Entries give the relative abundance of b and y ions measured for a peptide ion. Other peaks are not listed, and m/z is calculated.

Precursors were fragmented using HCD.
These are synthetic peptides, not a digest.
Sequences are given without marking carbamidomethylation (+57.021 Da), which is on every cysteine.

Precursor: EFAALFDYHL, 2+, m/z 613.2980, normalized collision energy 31
132.1019, 155 y1
269.1608, 888 y2
277.1183, 455 b2
348.1554, 333 b3
404.2054, 44 y6²⁺
419.1925, 155 b4
432.2242, 422 y3
547.2511, 344 y4
694.3195, 999 y5
807.4036, 666 y6
878.4407, 466 y7
949.4778, 566 y8

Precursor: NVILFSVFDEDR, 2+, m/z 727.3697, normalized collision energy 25
175.1190, 70 y1
214.1186, 779 b2
327.2027, 749 b3
440.2867, 240 b4
534.2155, 100 y4
587.3552, 60 b5
620.8140, 50 y10²⁺
674.3872, 40 b6
681.2839, 260 y5
780.3522, 160 y6
867.3843, 569 y7
1014.4527, 999 y8
1127.5367, 919 y9
1240.6208, 629 y10

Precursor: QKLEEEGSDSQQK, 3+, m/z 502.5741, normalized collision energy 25
147.1128, 160 y1
257.1608, 40 b2
275.1714, 130 y2
314.6687, 40 b5²⁺
346.6641, 310 y6²⁺
375.1748, 190 y7²⁺
379.1900, 250 b6²⁺
403.2299, 50 y3
407.7007, 40 b7²⁺
439.6961, 60 y8²⁺
490.2620, 529 y4
499.2875, 50 b4
508.7302, 60 b9²⁺
605.2889, 759 y5
625.2808, 40 y11²⁺
628.3301, 130 b5
689.3282, 120 y12²⁺
692.3210, 470 y6
749.3424, 999 y7
878.3850, 160 y8
1007.4276, 50 y9

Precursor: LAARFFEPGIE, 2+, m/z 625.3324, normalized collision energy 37
148.0604, 559 y1
185.1284, 120 b2
256.1656, 20 b3
261.1445, 230 y2
318.1660, 30 y3
412.2667, 160 b4
415.2187, 400 y4
418.2267, 30 b7²⁺
466.7531, 20 b8²⁺
495.2638, 20 b9²⁺
559.3351, 70 b5
706.4035, 170 b6
835.4461, 919 b7
932.4988, 20 b8
989.5203, 999 b9
1065.5364, 50 y9
1102.6044, 40 b10
1136.5735, 30 y10

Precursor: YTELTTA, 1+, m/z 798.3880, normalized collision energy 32
191.1026, 288 y2
265.1183, 788 b2
292.1503, 135 y3
394.1609, 999 b3
507.2449, 230 b4
608.2926, 115 b5

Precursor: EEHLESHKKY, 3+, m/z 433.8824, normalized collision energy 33
182.0812, 630 y1
259.0925, 138 b2
288.1686, 261 y4²⁺
310.1761, 599 y2
331.6847, 323 y5²⁺
396.1514, 230 b3
396.2060, 246 y6²⁺
438.2711, 507 y3
452.7480, 277 y7²⁺
521.2775, 476 y8²⁺
559.7831, 999 b9²⁺
575.3300, 138 y4
638.2780, 108 b5
662.3621, 200 y5
791.4046, 154 y6